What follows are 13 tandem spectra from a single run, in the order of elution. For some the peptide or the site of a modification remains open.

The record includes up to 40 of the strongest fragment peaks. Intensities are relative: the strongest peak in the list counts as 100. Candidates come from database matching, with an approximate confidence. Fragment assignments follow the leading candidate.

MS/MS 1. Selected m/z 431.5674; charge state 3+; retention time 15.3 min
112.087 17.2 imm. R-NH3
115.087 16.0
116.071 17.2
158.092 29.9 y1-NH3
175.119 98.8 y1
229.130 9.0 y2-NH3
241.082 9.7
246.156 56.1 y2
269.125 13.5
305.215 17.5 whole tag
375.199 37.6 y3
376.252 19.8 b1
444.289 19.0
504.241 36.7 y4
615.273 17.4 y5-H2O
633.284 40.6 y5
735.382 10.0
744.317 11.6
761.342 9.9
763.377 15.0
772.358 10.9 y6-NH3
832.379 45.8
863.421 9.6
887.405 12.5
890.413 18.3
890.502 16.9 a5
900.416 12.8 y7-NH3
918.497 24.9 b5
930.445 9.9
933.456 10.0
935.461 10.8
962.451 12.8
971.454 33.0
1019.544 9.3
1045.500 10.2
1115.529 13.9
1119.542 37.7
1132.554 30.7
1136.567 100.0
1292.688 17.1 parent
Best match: [TMTpro]-AQREEEAR
Probability: 80%
Next best: [TMTpro]-RAQEEAER, probability 10%
Another sequence also explains some of the peaks.

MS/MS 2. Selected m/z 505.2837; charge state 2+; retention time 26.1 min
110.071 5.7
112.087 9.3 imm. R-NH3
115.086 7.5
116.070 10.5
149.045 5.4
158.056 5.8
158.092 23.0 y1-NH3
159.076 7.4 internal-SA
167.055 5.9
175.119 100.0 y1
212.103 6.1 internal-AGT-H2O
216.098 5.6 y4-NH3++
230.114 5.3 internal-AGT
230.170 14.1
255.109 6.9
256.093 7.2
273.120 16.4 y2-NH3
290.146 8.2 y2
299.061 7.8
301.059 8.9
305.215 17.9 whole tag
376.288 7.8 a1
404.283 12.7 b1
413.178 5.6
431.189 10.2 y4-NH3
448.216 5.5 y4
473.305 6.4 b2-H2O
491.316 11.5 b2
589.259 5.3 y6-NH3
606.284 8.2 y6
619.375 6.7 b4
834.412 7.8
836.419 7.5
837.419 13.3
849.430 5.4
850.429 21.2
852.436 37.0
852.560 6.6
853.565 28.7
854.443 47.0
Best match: [TMTpro]-VSAGTDR
Probability: 99%
Intensity explained: 51% | Bond coverage: 6 of 6

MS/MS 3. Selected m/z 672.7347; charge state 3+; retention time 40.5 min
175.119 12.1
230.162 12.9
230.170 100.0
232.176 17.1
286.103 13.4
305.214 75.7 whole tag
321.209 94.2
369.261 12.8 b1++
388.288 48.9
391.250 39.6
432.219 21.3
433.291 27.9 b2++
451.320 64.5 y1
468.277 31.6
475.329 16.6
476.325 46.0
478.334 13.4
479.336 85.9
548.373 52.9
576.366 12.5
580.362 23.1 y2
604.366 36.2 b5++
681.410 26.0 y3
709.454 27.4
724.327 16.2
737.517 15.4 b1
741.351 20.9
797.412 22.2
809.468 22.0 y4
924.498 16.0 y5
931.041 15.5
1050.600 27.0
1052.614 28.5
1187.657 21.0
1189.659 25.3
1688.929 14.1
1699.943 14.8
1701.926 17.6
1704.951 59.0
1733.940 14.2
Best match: [TMTpro]-K[TMTpro]QVQDQTEK[TMTpro]
Probability: 99%
Intensity explained: 25% | Bond coverage: 7 of 8

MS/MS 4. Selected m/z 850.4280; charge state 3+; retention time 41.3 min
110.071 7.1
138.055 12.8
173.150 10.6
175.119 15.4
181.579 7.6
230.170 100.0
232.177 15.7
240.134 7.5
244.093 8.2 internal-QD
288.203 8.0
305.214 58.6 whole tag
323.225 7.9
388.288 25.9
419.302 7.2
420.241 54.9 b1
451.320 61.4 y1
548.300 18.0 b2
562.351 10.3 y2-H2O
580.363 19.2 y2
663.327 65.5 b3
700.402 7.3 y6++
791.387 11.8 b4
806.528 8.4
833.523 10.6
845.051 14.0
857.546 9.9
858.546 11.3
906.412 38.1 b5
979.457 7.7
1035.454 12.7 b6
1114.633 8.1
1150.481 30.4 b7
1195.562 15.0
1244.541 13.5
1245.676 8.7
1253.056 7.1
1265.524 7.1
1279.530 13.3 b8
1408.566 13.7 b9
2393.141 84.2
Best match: [TMTpro]-DQDQDEDEEEK[TMTpro]EK[TMTpro]
Probability: 99%
Intensity explained: 50% | Bond coverage: 11 of 12

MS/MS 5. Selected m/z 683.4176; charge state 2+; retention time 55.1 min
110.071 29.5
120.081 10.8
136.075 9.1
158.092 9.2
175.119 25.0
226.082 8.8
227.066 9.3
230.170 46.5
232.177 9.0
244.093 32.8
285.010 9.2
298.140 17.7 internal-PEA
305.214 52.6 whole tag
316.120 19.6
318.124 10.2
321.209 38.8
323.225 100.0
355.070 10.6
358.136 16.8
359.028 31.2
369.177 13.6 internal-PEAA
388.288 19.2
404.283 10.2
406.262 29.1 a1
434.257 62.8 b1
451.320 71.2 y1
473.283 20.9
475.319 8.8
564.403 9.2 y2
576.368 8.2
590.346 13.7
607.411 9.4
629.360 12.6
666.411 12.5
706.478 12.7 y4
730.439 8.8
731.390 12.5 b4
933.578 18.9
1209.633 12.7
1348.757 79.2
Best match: [TMTpro]-EPEAAIK[TMTpro]
Probability: 99%
Intensity explained: 30% | Bond coverage: 5 of 6

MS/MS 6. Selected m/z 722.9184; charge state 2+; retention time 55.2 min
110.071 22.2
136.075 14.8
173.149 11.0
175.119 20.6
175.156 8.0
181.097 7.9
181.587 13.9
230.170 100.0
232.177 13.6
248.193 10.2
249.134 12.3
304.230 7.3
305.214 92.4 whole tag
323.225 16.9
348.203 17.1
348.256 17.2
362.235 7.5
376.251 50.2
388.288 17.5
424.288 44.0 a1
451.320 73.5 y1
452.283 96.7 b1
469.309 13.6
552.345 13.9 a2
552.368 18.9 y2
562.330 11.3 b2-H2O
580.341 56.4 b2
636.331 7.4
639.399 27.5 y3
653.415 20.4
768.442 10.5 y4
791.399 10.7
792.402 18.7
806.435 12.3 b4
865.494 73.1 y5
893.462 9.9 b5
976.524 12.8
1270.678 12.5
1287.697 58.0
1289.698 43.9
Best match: [TMTpro]-FQPESTK[TMTpro]
Probability: 99%
Intensity explained: 49% | Bond coverage: 6 of 6

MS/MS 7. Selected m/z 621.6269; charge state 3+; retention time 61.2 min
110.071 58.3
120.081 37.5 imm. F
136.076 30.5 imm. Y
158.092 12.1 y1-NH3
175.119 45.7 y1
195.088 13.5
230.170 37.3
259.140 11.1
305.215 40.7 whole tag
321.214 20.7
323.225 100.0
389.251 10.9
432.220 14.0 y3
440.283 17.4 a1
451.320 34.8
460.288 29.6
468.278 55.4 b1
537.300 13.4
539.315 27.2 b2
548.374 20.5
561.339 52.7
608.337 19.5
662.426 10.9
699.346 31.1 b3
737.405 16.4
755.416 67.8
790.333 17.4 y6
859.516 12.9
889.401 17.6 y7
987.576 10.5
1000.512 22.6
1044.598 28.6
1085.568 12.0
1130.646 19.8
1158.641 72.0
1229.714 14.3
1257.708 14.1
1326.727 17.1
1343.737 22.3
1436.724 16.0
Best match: [TMTpro]-YAC[Carbamidomethyl]FQVENDQER
Probability: 99%
Intensity explained: 31% | Bond coverage: 7 of 11

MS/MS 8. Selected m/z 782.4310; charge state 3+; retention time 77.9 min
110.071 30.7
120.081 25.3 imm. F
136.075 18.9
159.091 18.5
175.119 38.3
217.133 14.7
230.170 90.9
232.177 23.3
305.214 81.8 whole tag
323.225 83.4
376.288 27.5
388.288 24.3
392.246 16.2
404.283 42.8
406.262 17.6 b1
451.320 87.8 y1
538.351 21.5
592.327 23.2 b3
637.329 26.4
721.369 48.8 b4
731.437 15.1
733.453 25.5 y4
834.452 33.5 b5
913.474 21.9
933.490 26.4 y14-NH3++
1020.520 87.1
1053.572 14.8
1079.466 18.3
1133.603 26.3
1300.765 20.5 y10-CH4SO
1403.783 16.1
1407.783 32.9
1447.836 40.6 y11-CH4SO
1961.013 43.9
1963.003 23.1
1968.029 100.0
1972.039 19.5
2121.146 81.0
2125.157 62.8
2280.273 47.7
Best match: [TMTpro]-TGEEIFGTIGM[Oxidation]RPNAK[TMTpro]
Probability: 90%
Intensity explained: 28% | Bond coverage: 6 of 15

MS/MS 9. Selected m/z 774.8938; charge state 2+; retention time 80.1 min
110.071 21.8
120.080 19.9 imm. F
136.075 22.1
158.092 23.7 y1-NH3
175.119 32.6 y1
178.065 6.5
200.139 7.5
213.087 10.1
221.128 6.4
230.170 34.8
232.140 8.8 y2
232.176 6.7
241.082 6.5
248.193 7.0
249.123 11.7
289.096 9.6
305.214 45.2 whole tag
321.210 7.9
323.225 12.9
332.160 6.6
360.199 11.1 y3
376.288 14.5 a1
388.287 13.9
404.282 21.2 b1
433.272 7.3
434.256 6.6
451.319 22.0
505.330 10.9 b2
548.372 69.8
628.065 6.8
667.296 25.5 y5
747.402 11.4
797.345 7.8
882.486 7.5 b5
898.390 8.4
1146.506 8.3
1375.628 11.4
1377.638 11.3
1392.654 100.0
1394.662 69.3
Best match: [TMTpro]-VTFTEFC[Carbamidomethyl]QGR
Probability: 99%
Intensity explained: 29% | Bond coverage: 6 of 9

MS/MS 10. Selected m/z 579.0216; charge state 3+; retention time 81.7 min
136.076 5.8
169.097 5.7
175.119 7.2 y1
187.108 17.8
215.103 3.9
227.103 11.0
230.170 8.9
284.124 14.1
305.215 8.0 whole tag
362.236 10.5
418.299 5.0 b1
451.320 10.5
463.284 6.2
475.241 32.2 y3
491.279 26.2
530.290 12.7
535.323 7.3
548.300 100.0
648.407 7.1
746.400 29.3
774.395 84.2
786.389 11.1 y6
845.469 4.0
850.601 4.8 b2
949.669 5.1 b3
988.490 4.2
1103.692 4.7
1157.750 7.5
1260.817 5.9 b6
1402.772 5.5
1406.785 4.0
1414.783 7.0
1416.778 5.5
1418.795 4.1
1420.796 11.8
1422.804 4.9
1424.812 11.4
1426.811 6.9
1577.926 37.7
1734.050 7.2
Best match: [TMTpro]-IK[TMTpro]VPVDWNR
Probability: 90%
Intensity explained: 14% | Bond coverage: 5 of 8

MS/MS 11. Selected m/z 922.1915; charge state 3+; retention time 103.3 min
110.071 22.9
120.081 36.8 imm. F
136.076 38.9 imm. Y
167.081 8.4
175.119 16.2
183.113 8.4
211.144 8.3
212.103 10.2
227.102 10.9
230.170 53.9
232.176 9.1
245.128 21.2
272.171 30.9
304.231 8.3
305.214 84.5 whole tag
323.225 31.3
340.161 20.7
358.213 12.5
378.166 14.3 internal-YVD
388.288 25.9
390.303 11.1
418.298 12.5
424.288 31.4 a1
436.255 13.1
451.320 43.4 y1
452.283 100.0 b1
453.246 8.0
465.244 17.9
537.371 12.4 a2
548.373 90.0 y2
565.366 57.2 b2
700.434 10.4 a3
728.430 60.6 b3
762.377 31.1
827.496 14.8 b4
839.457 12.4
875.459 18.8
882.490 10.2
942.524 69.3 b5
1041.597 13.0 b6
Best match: [TMTpro]-FIYVDVLNEEEEK[TMTpro]PK[TMTpro]
Probability: 99%
Intensity explained: 61% | Bond coverage: 8 of 14

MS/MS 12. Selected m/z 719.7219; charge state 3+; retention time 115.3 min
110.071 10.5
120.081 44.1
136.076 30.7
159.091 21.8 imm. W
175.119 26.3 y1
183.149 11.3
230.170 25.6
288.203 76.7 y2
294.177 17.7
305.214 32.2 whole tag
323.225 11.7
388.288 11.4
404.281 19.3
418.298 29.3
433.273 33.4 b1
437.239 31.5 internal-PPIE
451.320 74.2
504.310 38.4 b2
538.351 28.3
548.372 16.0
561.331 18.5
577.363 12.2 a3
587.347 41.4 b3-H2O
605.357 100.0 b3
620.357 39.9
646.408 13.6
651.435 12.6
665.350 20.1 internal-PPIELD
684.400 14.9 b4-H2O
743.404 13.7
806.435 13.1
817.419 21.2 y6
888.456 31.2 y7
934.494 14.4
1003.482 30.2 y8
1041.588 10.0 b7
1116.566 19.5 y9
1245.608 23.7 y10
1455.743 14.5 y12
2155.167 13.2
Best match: [TMTpro]-QATPPIELDAVWEDIR
Probability: 99%
Intensity explained: 56% | Bond coverage: 11 of 15
Probably mixed in: [TMTpro]-SLDWQMDVDLLSK[TMTpro], 3+, precursor 720.06. Ions: 451.32 (y1), 538.35 (y2), 620.36 (b3), 651.44 (y3), 806.44 (b4), 934.49 (b5)

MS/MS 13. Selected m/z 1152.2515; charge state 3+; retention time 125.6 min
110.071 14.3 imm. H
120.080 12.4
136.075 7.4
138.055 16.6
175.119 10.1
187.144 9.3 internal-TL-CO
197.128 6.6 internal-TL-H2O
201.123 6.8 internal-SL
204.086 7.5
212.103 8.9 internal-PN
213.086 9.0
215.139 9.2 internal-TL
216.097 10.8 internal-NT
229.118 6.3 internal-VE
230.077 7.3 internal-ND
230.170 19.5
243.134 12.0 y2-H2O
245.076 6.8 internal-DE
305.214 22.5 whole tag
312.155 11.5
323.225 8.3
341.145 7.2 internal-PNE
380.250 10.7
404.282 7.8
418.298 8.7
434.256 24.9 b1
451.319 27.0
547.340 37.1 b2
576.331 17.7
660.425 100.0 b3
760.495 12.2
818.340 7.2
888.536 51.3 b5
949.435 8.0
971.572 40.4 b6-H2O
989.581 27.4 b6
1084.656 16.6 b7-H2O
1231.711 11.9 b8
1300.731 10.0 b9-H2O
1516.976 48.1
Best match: [TMTpro]-ELLVETLESLNTPNEAEAHSIQLENDEI
Probability: 60%
Next best: something else, probability 40%

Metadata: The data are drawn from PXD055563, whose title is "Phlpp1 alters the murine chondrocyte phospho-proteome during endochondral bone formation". Origin (species): Mus musculus. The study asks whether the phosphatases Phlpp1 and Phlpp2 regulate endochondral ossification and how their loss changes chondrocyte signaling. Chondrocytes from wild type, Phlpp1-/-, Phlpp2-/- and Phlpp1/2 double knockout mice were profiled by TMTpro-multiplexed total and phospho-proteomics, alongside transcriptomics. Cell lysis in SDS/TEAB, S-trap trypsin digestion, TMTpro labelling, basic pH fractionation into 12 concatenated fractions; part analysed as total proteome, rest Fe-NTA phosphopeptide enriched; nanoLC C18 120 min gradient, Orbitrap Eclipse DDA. The sample: material: chondrocytes; extract: total protein (unenriched); fraction: 08. Digestion: trypsin.